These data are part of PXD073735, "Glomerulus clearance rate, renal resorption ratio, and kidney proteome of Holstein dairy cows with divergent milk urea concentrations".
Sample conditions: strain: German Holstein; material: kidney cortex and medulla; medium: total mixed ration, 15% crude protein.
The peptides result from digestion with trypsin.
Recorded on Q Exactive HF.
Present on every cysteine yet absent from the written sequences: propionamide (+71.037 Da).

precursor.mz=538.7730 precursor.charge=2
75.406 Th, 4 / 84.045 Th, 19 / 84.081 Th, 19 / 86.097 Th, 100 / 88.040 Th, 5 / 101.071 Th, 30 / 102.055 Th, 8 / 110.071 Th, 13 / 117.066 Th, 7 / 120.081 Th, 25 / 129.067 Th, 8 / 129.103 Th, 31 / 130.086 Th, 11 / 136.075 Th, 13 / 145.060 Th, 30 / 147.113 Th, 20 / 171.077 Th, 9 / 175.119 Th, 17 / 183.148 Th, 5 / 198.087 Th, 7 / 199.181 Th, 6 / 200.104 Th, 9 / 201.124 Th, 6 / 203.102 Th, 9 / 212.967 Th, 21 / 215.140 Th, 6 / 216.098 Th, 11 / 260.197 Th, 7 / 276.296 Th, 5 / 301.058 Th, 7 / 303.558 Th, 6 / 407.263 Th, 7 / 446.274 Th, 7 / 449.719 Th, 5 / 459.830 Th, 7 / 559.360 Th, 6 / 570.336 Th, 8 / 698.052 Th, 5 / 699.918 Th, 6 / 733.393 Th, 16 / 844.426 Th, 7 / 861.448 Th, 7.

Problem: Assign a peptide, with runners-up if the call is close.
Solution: {"SGAQYYFLK": "99%"}

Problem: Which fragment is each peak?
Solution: imm(Q-17) at 84.045 | imm(K-17) at 84.081 | imm(L/I) at 86.097 | imm(Q) at 101.071 | a2 at 117.066 | imm(F) at 120.081 | internal-GA at 129.067 | y1-18 at 129.103 | y1-17 at 130.086 | imm(Y) at 136.075 | b2 at 145.060 | y1 at 147.113 | b3-18 at 198.087 | internal-AQ at 200.104 | b3 at 216.098 | y2 at 260.197 | y3 at 407.263 | y4 at 570.336 | y5 at 733.393 | y6-17 at 844.426 | y6 at 861.448

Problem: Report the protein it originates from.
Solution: Solute carrier family 7 member 13-like (LOC506670, F1N0P3), residues 78 to 86 (shared; other genes: 2).